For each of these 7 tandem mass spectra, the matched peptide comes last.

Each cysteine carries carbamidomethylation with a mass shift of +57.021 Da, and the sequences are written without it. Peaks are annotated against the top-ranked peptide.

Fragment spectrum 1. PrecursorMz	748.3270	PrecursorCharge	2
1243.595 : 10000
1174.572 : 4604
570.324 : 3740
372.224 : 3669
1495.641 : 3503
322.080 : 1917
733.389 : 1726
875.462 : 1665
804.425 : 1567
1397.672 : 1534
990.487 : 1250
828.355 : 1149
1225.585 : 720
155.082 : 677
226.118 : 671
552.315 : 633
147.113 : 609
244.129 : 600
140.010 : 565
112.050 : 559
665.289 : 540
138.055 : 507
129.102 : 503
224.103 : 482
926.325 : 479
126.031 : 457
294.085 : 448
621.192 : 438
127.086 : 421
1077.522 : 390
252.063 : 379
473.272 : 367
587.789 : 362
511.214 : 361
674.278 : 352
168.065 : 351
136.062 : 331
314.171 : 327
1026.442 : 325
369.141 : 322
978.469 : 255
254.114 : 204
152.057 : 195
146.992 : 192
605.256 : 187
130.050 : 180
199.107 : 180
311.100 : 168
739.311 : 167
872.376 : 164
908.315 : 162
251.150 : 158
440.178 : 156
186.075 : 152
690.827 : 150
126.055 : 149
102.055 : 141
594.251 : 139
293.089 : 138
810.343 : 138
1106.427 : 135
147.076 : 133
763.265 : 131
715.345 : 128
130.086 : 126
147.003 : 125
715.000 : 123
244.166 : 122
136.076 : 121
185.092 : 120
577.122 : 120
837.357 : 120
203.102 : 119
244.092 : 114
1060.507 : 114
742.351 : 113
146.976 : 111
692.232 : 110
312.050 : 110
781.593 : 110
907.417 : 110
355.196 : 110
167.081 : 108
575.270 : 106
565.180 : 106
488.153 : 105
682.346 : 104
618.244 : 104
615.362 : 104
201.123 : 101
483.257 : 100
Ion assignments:
mz,ion
147.113,y1 +K
372.224,y3 +PQ
473.272,y4 +T
570.324,y5 +P
733.389,y6 +Y
804.425,y7 +A
875.462,y8 +A
990.487,y9 +D
1077.522,y10 +S
1174.572,y11 +P
587.789,y11²⁺
155.082,b2 +GP
322.080,b3 +S(ph)
621.192,b6 +PSD
692.232,b7 +A
763.265,b8 +A
926.325,b9 +Y
129.102,y1-H2O
130.086,y1-NH3
355.196,y3-NH3
552.315,y5-H2O
1243.595,y12-H3PO4
224.103,b3-H3PO4
488.153,b5-H2O
594.251,b7-H3PO4
665.289,b8-H3PO4
828.355,b9-H3PO4
908.315,b9-H2O
1106.427,b11-H2O
127.086,a2
294.085,a3
1495.641,precursor
167.081,int(PS-H2O)
185.092,int(PS)
199.107,int(PT)
226.118,int(PQ)
605.256,int(PSDAAY)
136.076,immonium Y
Best hit: GPS(ph)PSDAAYPTPQK
Match probability: 0.99
Not ruled out: none close
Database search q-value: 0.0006

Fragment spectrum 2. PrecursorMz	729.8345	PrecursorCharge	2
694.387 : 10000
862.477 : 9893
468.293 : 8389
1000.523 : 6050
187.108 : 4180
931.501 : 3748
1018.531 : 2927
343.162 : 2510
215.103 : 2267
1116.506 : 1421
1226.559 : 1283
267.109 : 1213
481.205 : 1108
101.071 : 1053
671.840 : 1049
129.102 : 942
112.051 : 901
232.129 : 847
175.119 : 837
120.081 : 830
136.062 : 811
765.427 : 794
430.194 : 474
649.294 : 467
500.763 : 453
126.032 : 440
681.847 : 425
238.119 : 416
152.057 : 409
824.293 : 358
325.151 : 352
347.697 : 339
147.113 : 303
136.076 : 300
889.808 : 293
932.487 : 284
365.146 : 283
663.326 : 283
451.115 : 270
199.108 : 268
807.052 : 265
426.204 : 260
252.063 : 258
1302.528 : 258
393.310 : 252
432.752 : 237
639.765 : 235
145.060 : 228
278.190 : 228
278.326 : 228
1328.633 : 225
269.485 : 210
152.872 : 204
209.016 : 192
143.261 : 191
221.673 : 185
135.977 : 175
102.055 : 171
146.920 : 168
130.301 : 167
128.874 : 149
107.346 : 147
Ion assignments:
mz,ion
175.119,y1 +R
468.293,y4 +PPV
694.387,y6 +PE
347.697,y6²⁺
765.427,y7 +A
862.477,y8 +P
1116.506,y10 +SS(ph)
215.103,b2 +DV
343.162,b3 +Q
430.194,b4 +S
931.501,y9-H3PO4
1018.531,y10-H3PO4
1226.559,y11-H2O
325.151,b3-H2O
187.108,a2
101.071,immonium Q
102.055,immonium E
Best hit: DVQSS(ph)PAPEPPVR
Match probability: 0.99
Not ruled out: none close
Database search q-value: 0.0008

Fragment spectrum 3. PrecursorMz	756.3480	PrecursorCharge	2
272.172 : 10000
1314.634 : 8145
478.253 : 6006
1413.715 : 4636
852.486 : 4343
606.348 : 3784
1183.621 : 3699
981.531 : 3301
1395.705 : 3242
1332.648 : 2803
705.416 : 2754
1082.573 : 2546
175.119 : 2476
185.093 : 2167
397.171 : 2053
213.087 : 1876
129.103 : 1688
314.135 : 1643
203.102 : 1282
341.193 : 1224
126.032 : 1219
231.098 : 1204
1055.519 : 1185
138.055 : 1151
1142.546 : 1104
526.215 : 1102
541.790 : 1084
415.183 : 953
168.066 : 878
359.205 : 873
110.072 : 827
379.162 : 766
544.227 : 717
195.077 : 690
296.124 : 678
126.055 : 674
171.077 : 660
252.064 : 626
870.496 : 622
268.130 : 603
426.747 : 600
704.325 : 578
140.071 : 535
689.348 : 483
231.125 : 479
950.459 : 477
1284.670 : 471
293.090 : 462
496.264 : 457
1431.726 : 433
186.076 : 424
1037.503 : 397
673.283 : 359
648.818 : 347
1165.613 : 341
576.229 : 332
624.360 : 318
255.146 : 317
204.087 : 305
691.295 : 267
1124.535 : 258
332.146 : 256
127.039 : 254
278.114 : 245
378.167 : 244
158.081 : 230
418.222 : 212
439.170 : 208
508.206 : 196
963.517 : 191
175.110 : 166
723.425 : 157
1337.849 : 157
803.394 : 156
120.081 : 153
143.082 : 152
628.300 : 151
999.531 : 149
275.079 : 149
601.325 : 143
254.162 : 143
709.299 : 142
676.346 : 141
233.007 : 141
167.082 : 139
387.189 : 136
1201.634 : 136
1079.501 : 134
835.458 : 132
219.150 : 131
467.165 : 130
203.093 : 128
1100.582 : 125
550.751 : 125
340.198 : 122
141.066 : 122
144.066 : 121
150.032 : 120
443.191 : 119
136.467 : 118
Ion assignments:
mz,ion
175.119,y1 +R
272.172,y2 +P
439.170,y3 +S(ph)
576.229,y4 +H
704.325,y5 +K
803.394,y6 +V
950.459,y7 +F
1079.501,y8 +E
231.098,b2 +ET
332.146,b3 +T
709.299,b6 +TEF
254.162,y2-H2O
255.146,y2-NH3
341.193,y3-H3PO4
478.253,y4-H3PO4
606.348,y5-H3PO4
705.416,y6-H3PO4
852.486,y7-H3PO4
426.747,y7-H3PO4²⁺
981.531,y8-H3PO4
1082.573,y9-H3PO4
541.790,y9-H3PO4²⁺
1183.621,y10-H3PO4
1284.670,y11-H3PO4
213.087,b2-H2O
314.135,b3-H2O
415.183,b4-H2O
544.227,b5-H2O
691.295,b6-H2O
1055.519,b9-H2O
1142.546,b10-H3PO4
203.102,a2
378.167,int(TEF)
110.072,immonium H
120.081,immonium F
Best hit: ETTTEFVKHS(ph)PR
Match probability: 0.99
Not ruled out: none close
Protein's organism: Exaiptasia diaphana

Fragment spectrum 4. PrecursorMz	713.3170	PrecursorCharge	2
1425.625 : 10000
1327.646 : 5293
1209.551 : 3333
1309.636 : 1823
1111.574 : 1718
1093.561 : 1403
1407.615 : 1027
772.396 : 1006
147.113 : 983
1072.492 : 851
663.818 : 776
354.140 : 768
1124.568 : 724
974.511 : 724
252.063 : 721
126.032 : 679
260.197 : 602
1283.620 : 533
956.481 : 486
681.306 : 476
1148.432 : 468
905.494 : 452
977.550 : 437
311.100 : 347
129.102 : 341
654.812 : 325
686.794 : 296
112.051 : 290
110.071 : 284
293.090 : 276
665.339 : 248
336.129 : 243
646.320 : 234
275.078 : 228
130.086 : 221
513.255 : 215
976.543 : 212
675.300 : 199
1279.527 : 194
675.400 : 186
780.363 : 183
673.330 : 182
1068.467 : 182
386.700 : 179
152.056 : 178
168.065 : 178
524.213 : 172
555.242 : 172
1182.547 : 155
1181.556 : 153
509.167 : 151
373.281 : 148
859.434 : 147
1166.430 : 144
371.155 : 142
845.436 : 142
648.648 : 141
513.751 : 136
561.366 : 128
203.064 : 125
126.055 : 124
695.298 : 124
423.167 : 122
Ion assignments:
mz,ion
147.113,y1 +K
260.197,y2 +I
373.281,y3 +L
561.366,y5 +TS
675.400,y6 +N
905.494,y8 +TE
1072.492,y9 +S(ph)
1209.551,y10 +H
354.140,b3 +SEH
1166.430,b10
1279.527,b11 +I
129.102,y1-H2O
130.086,y1-NH3
974.511,y9-H3PO4
1111.574,y10-H3PO4
336.129,b3-H2O
423.167,b4-H3PO4
524.213,b5-H3PO4
1068.467,b10-H3PO4
1148.432,b10-H2O
1425.625,precursor
110.071,immonium H
Best hit: SEHS(ph)TENTSLIK
Match probability: 0.99
Not ruled out: none close
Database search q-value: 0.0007; Protein's organism: Exaiptasia diaphana

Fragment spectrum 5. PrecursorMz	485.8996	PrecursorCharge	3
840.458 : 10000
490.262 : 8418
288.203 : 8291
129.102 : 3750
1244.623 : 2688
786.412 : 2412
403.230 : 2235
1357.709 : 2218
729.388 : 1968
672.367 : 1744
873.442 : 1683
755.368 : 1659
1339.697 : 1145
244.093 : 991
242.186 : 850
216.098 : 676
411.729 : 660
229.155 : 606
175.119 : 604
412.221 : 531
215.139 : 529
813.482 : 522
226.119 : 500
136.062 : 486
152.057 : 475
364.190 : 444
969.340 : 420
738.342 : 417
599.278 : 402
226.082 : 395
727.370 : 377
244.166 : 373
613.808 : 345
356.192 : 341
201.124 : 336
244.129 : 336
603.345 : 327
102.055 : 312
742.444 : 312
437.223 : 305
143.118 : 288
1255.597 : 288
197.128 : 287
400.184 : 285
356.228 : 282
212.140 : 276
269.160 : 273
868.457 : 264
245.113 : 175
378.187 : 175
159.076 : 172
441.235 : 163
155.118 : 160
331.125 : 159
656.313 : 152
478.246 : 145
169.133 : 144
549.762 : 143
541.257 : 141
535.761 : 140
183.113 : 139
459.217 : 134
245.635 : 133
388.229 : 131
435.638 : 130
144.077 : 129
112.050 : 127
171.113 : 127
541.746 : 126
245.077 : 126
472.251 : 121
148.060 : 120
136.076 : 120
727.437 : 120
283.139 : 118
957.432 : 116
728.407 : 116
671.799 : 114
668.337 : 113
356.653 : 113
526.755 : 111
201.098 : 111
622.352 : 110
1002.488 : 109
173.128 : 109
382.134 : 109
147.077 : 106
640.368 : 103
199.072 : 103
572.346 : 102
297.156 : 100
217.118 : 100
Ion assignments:
mz,ion
175.119,y1 +R
288.203,y2 +I
403.230,y3 +D
490.262,y4 +S
245.635,y4²⁺
603.345,y5 +L
671.799,y12²⁺
242.186,b2 +LK
356.228,b3 +N
472.251,y4-H2O
672.367,y6-H3PO4
729.388,y7-H3PO4
786.412,y8-H3PO4
873.442,y9-H3PO4
437.223,y9-H3PO4²⁺
1002.488,y10-H3PO4
1244.623,y12-H3PO4
668.337,b7-H2O
755.368,b8-H3PO4
378.187,b8-H3PO4²⁺
868.457,b9-H3PO4
478.246,b10-H3PO4²⁺
535.761,b11-H3PO4²⁺
173.128,int(LS-CO)
183.113,int(LS-H2O)
201.124,int(LS)
216.098,int(NE-CO)
226.082,int(NE-H2O)
244.093,int(NE)
331.125,int(NES)
459.217,int(KNES)
102.055,immonium E
Best hit: LKNESGGS(ph)LSDIR
Match probability: 0.98
Not ruled out: none close
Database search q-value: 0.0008; Protein's organism: Exaiptasia diaphana

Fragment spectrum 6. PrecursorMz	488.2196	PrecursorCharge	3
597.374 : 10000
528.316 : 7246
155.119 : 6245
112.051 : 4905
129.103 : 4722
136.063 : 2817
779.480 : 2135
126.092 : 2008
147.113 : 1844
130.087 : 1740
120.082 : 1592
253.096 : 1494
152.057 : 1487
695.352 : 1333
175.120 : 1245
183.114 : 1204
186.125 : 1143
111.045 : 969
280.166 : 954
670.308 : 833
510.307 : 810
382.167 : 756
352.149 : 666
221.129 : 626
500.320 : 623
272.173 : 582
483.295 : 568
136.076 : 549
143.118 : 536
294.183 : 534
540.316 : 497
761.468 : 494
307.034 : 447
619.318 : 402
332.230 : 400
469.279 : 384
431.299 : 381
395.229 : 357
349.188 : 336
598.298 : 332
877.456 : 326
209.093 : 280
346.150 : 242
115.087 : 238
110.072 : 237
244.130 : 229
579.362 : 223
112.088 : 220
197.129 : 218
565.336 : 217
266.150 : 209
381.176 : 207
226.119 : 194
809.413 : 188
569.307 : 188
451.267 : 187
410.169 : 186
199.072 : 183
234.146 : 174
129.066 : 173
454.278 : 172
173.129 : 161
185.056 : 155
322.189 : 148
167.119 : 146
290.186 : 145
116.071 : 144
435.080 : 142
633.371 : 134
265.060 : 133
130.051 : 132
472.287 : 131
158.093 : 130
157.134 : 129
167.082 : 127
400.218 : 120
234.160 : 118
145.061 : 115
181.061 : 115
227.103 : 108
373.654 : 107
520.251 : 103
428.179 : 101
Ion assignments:
mz,ion
147.113,y1 +K
294.183,y2 +F
395.229,y3 +T
565.336,y5 +GI
809.413,y7 +DE
244.130,b2 +KD
129.103,y1-H2O
130.087,y1-NH3
226.119,b2-H2O
227.103,b2-NH3
428.179,b4-H3PO4
120.082,immonium F
Best hit: KDS(ph)DKDEGITFK
Match probability: 0.90
Not ruled out: none close
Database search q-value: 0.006; Protein's organism: Exaiptasia diaphana

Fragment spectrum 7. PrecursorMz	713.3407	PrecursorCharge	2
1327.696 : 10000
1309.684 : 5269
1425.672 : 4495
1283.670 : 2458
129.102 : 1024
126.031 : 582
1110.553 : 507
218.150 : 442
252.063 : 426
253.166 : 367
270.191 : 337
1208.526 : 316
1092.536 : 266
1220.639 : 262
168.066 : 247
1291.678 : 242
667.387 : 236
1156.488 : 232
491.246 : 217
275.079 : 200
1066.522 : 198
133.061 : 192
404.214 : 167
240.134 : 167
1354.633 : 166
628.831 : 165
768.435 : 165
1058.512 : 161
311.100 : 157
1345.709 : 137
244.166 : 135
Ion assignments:
mz,ion
218.150,y2 +KA
404.214,y4 +GE
491.246,y5 +S
1156.488,y12
270.191,b2 +LR
667.387,b7
768.435,b8 +T
1208.526,b12
1058.512,y12-H3PO4
253.166,b2-NH3
1110.553,b12-H3PO4
1425.672,precursor
Best hit: LRPSAAATS(ph)SGEKA
Match probability: 0.85
Not ruled out: none close
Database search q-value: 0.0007; Protein's organism: Exaiptasia diaphana

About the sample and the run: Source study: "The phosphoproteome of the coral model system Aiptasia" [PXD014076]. The sample was sourced from Exaiptasia diaphana. Peptides were produced with trypsin as the protease. Fragments with a clear isotope pattern were recalculated as singly charged ions.